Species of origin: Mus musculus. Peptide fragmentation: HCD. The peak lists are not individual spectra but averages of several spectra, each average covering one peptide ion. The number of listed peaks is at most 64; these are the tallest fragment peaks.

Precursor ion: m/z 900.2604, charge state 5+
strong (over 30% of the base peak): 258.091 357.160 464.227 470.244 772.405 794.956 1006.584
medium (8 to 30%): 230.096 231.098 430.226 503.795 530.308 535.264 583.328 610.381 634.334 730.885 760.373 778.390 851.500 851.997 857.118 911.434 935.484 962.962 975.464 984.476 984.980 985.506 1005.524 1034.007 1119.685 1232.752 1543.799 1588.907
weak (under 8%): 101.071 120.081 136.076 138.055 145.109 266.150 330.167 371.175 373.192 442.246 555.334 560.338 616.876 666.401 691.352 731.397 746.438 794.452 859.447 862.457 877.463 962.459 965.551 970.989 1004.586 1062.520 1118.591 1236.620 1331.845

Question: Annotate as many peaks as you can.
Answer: 610.381 [y3 +K(itraq4)YR], 266.150 [y5³⁺ +AD], 1006.584 [y7 +PL], 503.795 [y7²⁺], 560.338 [y8²⁺ +L], 1232.752 [y9 +L], 616.876 [y9²⁺], 746.438 [y11²⁺ +C(cam)V], 1588.907 [y12 +P], 794.956 [y12²⁺], 530.308 [y12³⁺], 851.500 [y13²⁺ +L], 965.551 [y15²⁺ +EV], 464.227 [b3 +(itraq4)-FGD], 535.264 [b4 +A], 634.334 [b5 +V], 691.352 [b6 +G], 778.390 [b7 +S], 877.463 [b8 +V], 1005.524 [b9 +Q], 1118.591 [b10 +L], 730.885 [b13²⁺ +GRE], 984.476 [b17²⁺], 1034.007 [b18²⁺ +V], 1062.520 [b19²⁺ +G], 760.373 [b7-H2O], 859.447 [b8-H2O], 1543.799 [b14-H3PO4], 772.405 [b14-H3PO4²⁺], 911.434 [b16-H2O²⁺], 935.484 [b17-H3PO4²⁺], 975.464 [b17-H2O²⁺], 230.096 [int(PC(cam)-CO)], 231.098 [int(TE)], 258.091 [int(PC(cam))], 330.167 [int(TEV)], 357.160 [int(PC(cam)V)], 371.175 [int(LPC(cam))], 373.192 [int(C(cam)VL)], 470.244 [int(VLPC(cam))], 583.328 [int(PC(cam)VLL)], 101.071 [imm. Q], 120.081 [imm. F], 136.076 [imm. Y], 145.109 [tag ion], 731.397 [b13²⁺ isotope], 851.997 [y13²⁺ isotope], 984.980 [b17²⁺ isotope]

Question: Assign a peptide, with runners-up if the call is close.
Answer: (itraq4)-FGDAVGSVQLGRET(ph)PTQVGNGGDTEVLPC(cam)VLLPLADK(itraq4)YR
Confidence in the match: confident